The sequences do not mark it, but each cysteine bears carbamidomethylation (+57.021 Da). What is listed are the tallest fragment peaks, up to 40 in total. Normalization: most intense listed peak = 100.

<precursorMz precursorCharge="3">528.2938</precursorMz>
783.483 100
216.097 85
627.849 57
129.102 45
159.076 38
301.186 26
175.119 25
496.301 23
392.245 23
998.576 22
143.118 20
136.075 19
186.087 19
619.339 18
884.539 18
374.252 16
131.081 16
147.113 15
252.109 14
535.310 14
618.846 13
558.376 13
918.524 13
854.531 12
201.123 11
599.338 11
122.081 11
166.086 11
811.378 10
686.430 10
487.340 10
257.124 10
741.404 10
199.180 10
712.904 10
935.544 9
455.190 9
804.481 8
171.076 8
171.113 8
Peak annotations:
y1: 175.119
y3: 374.252
y4: 487.340
y5: 558.376
y6: 686.430
y7: 783.483
y7 2+: 392.245
y8: 884.539
y9: 998.576
y10 2+: 535.310
y12 2+: 599.338
y13 2+: 627.849
y15 2+: 712.904
y16 2+: 741.404
b2: 159.076
b3: 216.097
y13-H2O 2+: 618.846
y13-NH3 2+: 619.339
a2: 131.081
internal GL-CO: 143.118
internal GL: 171.113
internal AN: 186.087
internal AAN: 257.124
First choice: TGGLGGAANTPQAIAKR
Estimated confidence: 99%
Other possibilities: none
Modified residues: none
Chemical formula: C66H115N23O22
Calculated mass: 1581.8587 Da
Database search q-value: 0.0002
Observed mass: 1581.860 Da

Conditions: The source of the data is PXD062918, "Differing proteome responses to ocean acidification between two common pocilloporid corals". Source species: Stylophora pistillata. The protease used was trypsin. Dissociation method: HCD.